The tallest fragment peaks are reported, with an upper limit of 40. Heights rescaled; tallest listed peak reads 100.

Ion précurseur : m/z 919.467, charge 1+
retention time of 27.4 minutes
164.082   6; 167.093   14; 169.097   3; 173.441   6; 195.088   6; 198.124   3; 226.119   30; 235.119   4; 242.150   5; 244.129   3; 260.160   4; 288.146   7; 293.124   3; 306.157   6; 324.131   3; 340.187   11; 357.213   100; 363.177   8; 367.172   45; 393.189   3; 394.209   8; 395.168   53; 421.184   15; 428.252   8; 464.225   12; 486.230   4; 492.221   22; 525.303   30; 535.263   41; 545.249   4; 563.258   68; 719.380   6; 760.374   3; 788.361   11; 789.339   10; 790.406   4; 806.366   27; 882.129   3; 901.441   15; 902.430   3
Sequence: AEGHPAPQI - high, 99%
PTMs: none; Chemical formula: C40H62N12O13; Bonds covered: 5 of 8; From protein: Leucine-rich repeats and immunoglobulin-like domains protein 2 (LRIG2, O94898); Order taken from the database: A1-E2, G3-H4, Q8-I9
Marked peaks: y3 (357.213), b6 (563.258), b4 (395.168), a4 (367.172), a6 (535.263), internal PQ (226.119), y5 (525.303), b5 (492.221), internal EGHP (421.184), internal GH-CO (167.093), a5 (464.225), internal PAPQ (394.209), y4 (428.252), internal GHPA (363.177), internal HPA (306.157), y7 (719.380), internal GH (195.088), y2-H2O (242.150), y2 (260.160), b6-H2O (545.249), internal HP (235.119), precursor-NH3 (902.430), internal PA (169.097), internal PQ-CO (198.124), internal EGH (324.131)

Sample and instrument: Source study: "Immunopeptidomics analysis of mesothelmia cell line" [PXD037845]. The sample was taken from Homo sapiens. No protease step here; the peptides were measured undigested. The data come from Orbitrap Fusion.